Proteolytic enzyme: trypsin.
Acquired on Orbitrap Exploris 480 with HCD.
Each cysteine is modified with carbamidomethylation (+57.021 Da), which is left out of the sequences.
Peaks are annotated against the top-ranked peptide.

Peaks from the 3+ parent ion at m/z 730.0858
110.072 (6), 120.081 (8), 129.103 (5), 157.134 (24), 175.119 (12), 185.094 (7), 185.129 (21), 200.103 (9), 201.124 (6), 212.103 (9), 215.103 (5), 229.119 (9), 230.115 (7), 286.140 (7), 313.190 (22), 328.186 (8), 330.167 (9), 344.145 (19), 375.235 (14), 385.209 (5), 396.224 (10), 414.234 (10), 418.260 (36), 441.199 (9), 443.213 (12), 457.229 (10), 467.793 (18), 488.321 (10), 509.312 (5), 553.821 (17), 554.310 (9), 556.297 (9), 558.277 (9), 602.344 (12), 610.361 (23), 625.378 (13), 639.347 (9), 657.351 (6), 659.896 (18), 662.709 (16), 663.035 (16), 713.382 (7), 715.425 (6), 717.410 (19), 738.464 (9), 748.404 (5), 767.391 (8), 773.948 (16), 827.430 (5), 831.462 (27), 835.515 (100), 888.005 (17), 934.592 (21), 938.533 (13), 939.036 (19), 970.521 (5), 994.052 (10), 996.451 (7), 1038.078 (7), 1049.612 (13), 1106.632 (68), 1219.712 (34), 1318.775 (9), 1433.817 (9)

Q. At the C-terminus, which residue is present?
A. Arginine, symbol R.

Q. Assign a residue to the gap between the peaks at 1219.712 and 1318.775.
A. The separation is 99.063, consistent with valine (V) at residue mass 99.068.

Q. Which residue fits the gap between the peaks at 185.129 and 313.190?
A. Taking the difference yields 128.061, in agreement with glutamine (Q), residue mass 128.059.

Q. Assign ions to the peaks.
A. y1 +R (175.12) | y3 +SI (375.24) | y4 +L (488.32) | y5 +H (625.38) | y6 +L (738.46) | y7 +P (835.52) | y7²⁺ (418.26) | y8 +V (934.59) | y8²⁺ (467.79) | y9 +D (1049.61) | y10 +G (1106.63) | y10²⁺ (553.82) | y11 +L (1219.71) | y11²⁺ (610.36) | y12 +V (1318.78) | y12²⁺ (659.90) | y13 +D (1433.82) | y13²⁺ (717.41) | y14²⁺ +L (773.95) | y15²⁺ +D (831.46) | y16²⁺ +L (888.01) | y17²⁺ +T (938.53) | y19²⁺ +AQ (1038.08) | b2 +LA (185.13) | b3 +Q (313.19) | b4 +T (414.23) | y18-NH3²⁺ (994.05) | b4-H2O (396.22) | b5-H2O (509.31) | a2 (157.13) | internal-AQ (200.10) | internal-LS (201.12) | internal-QT-H2O (212.10) | internal-DV (215.10) | internal-LD (229.12) | internal-QT (230.12) | internal-LGD (286.14) | internal-LDV (328.19) | internal-TLD (330.17) | internal-DLD (344.15) | internal-DVLG (385.21) | internal-DLDV (443.21) | internal-LDLD (457.23) | immonium H (110.07) | y17²⁺ isotope (939.04)

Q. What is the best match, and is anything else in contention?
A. {"LAQTLDLDVLGDVPLHLSIR": "99%"}

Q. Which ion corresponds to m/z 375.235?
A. The peak at m/z 375.235 belongs to y3, i.e. the last 3 residues (SIR), charge 1+.

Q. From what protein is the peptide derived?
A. Iron-sulfur cluster transfer protein NUBPL (Nubpl, Q9CWD8), residues 262 to 281.